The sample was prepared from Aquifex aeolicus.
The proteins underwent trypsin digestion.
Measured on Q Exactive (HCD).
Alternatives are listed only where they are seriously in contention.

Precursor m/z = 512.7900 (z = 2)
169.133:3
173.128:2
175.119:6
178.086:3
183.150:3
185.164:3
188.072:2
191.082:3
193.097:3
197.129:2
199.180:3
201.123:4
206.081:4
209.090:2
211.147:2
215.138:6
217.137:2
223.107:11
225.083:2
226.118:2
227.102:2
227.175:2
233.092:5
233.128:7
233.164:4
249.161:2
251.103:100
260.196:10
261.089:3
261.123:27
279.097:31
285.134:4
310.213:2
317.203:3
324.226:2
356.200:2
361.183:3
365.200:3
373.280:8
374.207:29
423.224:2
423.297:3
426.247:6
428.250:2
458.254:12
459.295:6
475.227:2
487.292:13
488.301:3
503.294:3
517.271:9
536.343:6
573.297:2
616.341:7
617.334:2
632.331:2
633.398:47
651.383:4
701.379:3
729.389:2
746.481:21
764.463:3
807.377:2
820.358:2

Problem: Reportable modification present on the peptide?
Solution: None.

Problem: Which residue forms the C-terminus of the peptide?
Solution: That is lysine (K).

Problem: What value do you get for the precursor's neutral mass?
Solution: 1023.565 Da, the result of (m/z minus 1.00728) times 2.

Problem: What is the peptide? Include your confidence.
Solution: DYLPYIIK (near certain)

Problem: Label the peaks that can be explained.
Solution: 251.103 a2, 633.398 y5, 279.097 b2, 374.207 internal YLP, 261.123 internal PY, 746.481 y6, 487.292 internal LPYI, 260.196 y2, 373.280 y3, 233.128 internal PY-CO, 536.343 y4, 261.089 b2-H2O, 199.180 internal II-CO, 317.203 y5^2, 227.175 internal II

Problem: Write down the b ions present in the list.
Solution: b2.